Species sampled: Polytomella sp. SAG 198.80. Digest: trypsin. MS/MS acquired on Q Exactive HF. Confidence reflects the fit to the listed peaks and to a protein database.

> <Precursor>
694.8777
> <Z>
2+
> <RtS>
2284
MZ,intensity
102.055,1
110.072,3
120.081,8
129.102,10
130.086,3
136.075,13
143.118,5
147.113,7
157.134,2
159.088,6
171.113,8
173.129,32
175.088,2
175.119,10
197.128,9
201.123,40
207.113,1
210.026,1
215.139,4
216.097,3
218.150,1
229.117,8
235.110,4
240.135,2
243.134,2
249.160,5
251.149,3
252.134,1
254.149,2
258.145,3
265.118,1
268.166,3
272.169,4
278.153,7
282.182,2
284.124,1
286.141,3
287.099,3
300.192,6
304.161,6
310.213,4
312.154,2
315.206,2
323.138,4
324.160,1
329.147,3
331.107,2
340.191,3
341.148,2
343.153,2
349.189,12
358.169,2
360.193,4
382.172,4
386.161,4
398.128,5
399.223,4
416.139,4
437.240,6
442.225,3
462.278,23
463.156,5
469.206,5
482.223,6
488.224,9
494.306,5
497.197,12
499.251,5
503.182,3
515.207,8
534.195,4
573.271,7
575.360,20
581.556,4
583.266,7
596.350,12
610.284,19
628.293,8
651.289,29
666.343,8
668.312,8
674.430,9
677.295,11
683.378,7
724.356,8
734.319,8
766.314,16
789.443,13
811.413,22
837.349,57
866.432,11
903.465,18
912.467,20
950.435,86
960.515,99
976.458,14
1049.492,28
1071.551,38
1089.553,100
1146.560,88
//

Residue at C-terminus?
It is lysine (K).

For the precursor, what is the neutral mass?
Multiplying (m/z − 1.00728) by 2 gives a neutral mass of 1387.741 Da.

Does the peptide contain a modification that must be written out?
No, none.

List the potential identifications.
SLVEGNDVLLAMK
Match confidence: very strong, 99%

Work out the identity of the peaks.
102.055 imm. E; 129.102 y1-18; 130.086 y1-17; 147.113 y1; 173.129 a2; 201.123 b2; 278.153 y2; 282.182 b3-18; 286.141 int(VEG); 287.099 int(GND); 300.192 b3; 329.147 int(NDV); 349.189 y3; 399.223 int(LVEG); 416.139 int(EGND); 462.278 y4; 575.360 y5; 583.266 b6-17; 674.430 y6; 789.443 y7; 960.515 y9; 1071.551 y10-18; 1089.553 y10

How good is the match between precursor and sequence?
The error is +2.0 ppm relative to the theoretical m/z of 694.8763.

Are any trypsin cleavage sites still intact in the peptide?
Count: 0.

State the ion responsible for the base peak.
m/z 1089.553 is labelled y10, which refers to the last 10 residues (EGNDVLLAMK), charge 1+.